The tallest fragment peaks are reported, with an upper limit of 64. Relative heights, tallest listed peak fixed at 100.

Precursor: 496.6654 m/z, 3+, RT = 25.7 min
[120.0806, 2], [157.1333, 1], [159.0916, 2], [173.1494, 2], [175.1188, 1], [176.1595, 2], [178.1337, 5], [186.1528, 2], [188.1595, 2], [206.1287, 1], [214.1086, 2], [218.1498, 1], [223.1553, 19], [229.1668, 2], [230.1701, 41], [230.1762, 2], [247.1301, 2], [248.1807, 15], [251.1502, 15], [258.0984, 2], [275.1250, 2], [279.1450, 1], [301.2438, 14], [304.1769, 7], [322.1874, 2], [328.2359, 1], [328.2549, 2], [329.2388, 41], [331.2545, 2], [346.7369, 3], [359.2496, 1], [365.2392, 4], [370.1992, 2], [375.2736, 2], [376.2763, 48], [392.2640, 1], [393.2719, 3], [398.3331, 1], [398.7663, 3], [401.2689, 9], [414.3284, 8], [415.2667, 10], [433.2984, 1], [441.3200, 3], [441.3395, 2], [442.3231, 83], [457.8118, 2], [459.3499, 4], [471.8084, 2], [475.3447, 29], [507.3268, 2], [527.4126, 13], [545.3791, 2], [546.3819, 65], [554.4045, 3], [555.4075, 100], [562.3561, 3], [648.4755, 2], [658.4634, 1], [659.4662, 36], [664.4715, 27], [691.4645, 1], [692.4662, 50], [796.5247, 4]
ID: [TMT6plex]-VLLHHLAVK[TMT6plex]
Estimated probability: 0.99
Modified residues: a TMT 6/10/11-plex tag on the N-terminus and a TMT 6/10/11-plex tag on K9
Theoretical neutral mass: 1486.9753 Da
Precursor error: -0.7 ppm
Explained intensity: 85%
Bonds covered: 8 of 8
Measured neutral mass: 1486.974 Da
Ions assigned: y1 +K[TMT6plex] (376.2763) | y2 +V (475.3447) | y3 +A (546.3819) | y4 +L (659.4662) | y5 +H (796.5247) | y5²⁺ (398.7663) | b1 +[TMT6plex]-V (329.2388) | b2 +L (442.3231) | b3 +L (555.4075) | b4 +H (692.4662) | b4²⁺ (346.7369) | b5²⁺ +H (415.2667) | b6²⁺ +L (471.8084) | b7²⁺ +A (507.3268) | y1-NH3 (359.2496) | a1 (301.2438) | a2 (414.3284) | a3 (527.4126) | a4 (664.4715) | int LH-CO (223.1553) | int HH-CO (247.1301) | int LH (251.1502) | int HH (275.1250) | int HLA (322.1874) | intact tag (230.1701)

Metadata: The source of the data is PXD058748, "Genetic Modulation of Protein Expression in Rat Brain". Derived from Rattus norvegicus. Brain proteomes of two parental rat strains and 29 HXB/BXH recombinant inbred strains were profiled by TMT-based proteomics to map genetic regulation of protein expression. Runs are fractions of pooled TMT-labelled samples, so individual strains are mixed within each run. Conditions of this sample: material: whole brain. The peptides result from digestion with trypsin. The peptide ions were fragmented by HCD; the mass spectrometer was Orbitrap Fusion.